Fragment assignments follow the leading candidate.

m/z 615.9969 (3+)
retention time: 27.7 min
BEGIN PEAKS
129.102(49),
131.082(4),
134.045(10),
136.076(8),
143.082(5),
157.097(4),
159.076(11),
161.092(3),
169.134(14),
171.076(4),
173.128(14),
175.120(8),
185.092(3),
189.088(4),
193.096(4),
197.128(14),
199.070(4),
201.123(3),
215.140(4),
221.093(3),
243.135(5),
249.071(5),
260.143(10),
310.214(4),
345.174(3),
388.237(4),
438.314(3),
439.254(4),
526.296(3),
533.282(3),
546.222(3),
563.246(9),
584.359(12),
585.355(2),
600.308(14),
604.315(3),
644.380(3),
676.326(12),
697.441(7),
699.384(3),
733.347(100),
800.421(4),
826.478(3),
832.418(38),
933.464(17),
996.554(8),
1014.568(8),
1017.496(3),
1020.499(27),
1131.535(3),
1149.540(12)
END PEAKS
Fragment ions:
733.347: y7
129.102: internal VG-CO
832.418: y8
1020.499: y10
933.464: y9
197.128: internal PV
173.128: internal TV-CO
169.134: internal PV-CO
676.326: y6
1149.540: y11
584.359: b5
159.076: internal GT
134.045: y1
260.143: b2
563.246: y5
1014.568: b9
996.554: b9-H2O
697.441: b6
249.071: y2
243.135: internal IE
157.097: internal VG
310.214: internal PVI
439.254: internal PVIE
189.088: internal ST
215.140: internal IE-CO
171.076: internal ST-H2O
131.082: internal GT-CO
388.237: b3
1131.535: y11-H2O
201.123: internal TV
161.092: internal ST-CO
546.222: y5-NH3
826.478: b7
345.174: internal STVG
Top hit: KMKPVIESTVGIRGTDD
Conf.: 0.99
Other candidates: -
Mods: none
Calculated monoisotopic mass: 1844.9666 Da
Error: +1.2 ppm
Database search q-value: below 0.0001
Measured neutral mass: 1844.969 Da
Residues the ladder does not order: K1-M2, P4-V5, R13-T15

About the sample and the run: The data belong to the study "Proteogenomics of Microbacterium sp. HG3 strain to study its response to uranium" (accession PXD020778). The origin of the sample is Microbacterium sp. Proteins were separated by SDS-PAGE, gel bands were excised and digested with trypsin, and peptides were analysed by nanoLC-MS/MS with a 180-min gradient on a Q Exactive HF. Conditions of this sample: strain: HG3. Digestion of the proteins employed trypsin. Tandem mass spectra were obtained on Q Exactive HF.